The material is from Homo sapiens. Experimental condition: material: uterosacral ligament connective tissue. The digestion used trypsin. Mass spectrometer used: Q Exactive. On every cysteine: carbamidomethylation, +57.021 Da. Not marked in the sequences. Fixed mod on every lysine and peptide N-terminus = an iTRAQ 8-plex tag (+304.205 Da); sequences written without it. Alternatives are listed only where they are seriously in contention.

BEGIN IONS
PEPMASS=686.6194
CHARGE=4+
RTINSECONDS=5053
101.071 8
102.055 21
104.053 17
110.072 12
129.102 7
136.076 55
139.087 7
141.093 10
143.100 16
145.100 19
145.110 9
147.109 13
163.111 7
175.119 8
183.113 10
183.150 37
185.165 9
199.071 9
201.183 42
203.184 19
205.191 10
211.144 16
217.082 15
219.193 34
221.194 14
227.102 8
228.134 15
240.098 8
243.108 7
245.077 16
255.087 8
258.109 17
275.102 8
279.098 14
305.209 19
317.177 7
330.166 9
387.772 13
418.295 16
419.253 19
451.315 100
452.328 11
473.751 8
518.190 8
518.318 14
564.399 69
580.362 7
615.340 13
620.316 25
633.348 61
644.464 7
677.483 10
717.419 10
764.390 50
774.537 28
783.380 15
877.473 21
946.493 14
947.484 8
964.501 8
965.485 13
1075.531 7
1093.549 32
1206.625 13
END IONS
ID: NVDMLSELVQEYDEPILK, 99%
Error: -4.6 ppm | Share of listed intensity explained: 66% | Protein match: Nucleosome assembly protein 1-like 4 (NAP1L4, Q99733) | Protein positions: 169-186 | Protein's organism: Homo sapiens | Order not fixed by the main ion series: V9-E14
Matched peaks: [(451.315, "y1"), (564.399, "y2"), (633.348, "b3"), (136.076, "Y immonium"), (764.390, "b4"), (183.150, "int(PI-CO)"), (1093.549, "b7"), (774.537, "y4"), (877.473, "b5"), (102.055, "E immonium"), (305.209, "whole tag"), (419.253, "b1"), (258.109, "int(QE)"), (104.053, "M immonium"), (211.144, "int(PI)"), (245.077, "int(DE)"), (217.082, "int(SE)"), (228.134, "int(VQ)"), (518.318, "b2"), (946.493, "b6-H2O"), (279.098, "int(YD)"), (1206.625, "b8"), (615.340, "b3-H2O"), (387.772, "y4^2"), (677.483, "y3"), (330.166, "int(LSE)"), (199.071, "int(SE-H2O)"), (964.501, "b6"), (227.102, "int(EP)"), (947.484, "b6-NH3"), (240.098, "int(QE-H2O)"), (101.071, "Q immonium"), (1075.531, "b7-H2O")]